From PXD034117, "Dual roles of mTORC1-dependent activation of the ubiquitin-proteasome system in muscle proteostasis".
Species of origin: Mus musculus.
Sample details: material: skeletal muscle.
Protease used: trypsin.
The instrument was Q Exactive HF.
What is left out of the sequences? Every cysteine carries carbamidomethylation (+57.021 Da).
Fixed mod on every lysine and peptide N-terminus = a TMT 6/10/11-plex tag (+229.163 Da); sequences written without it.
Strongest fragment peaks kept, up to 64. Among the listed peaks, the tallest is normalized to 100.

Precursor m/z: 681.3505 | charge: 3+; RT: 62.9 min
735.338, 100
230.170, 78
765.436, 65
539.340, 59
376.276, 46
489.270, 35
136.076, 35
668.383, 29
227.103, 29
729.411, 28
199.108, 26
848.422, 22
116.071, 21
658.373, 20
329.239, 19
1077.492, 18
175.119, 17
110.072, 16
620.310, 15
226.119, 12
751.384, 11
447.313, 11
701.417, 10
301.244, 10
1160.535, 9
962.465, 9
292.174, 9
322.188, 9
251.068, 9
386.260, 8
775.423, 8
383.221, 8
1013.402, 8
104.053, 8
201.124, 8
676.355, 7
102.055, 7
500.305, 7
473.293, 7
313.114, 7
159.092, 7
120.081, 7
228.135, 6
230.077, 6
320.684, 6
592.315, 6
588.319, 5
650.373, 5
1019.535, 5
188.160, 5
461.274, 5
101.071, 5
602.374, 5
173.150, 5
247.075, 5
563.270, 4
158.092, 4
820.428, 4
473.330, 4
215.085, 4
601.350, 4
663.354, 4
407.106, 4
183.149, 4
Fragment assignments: 102.055 (Imm-E) | 104.053 (Imm-M) | 136.076 (Imm-Y) | 199.108 (int PE-CO) | 201.124 (int TV) | 227.103 (int PE) | 228.135 (int LN) | 230.077 (int ND) | 230.170 (intact tag) | 247.075 (int MD) | 301.244 (a1) | 329.239 (b1) | 376.276 (y1) | 383.221 (y4++) | 407.106 (int CMD) | 461.274 (a2) | 489.270 (b2) | 539.340 (y2) | 592.315 (a3) | 620.310 (b3) | 650.373 (y3-H2O) | 668.383 (y3) | 735.338 (b4) | 765.436 (y4) | 820.428 (a5) | 848.422 (b5) | 962.465 (b6) | 1077.492 (b7) | 1160.535 (b8-H2O)
Assignment: VCMDLNDTVPEYK - 99%
Formula: C83[13C]8H146N18[15N]2O28S2 | Error: +1.5 ppm | Share of listed intensity explained: 69% | Bonds covered: 11 of 12 | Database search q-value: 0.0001 | Residues the ladder does not order: T8-V9